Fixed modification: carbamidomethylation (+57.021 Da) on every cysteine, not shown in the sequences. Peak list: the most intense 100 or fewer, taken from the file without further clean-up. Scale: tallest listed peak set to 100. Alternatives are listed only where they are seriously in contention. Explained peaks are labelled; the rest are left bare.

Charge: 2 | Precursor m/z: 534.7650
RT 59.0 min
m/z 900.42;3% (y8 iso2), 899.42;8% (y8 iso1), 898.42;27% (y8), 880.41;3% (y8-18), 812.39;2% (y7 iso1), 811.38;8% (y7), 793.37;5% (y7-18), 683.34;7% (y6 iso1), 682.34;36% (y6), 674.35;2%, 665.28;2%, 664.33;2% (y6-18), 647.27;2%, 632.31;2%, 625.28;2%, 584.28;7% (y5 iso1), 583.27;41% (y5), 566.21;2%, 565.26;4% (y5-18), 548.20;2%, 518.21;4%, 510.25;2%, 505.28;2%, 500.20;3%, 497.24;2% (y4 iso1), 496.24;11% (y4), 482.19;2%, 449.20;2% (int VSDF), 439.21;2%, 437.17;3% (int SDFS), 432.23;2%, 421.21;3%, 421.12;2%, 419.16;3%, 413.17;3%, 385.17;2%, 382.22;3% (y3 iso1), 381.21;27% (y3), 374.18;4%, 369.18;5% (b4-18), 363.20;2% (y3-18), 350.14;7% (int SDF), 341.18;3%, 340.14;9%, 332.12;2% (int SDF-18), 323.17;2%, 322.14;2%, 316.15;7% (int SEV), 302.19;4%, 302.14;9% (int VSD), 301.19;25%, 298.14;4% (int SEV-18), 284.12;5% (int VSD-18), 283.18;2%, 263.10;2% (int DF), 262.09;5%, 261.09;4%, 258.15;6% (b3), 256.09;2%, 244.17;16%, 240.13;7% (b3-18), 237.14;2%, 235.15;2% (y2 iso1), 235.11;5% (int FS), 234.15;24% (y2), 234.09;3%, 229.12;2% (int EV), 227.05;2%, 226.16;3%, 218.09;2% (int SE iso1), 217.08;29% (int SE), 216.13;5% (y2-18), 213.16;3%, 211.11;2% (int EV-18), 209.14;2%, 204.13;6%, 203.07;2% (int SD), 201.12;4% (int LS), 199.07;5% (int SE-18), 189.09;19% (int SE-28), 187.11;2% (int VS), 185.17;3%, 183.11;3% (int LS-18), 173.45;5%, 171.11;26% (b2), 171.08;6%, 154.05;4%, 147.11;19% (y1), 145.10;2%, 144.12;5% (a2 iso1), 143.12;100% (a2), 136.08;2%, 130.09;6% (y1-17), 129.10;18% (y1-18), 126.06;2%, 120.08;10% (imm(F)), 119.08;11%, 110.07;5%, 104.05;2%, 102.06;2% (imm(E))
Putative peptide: GLSEVSDFSK
ID confidence: near certain, 99%
Modified residues: none; Calculated monoisotopic mass: 1067.5135 Da; Share of listed intensity explained: 75%; Bond coverage: 8 of 9; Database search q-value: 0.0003; Taxon: Fusobacterium nucleatum; Precursor neutral mass: 1067.515 Da

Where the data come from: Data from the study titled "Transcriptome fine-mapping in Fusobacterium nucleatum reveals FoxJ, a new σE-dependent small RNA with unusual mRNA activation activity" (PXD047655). organism=Fusobacterium nucleatum subsp. nucleatum ATCC 23726. For digestion, trypsin was used. Acquired on Orbitrap Fusion with HCD.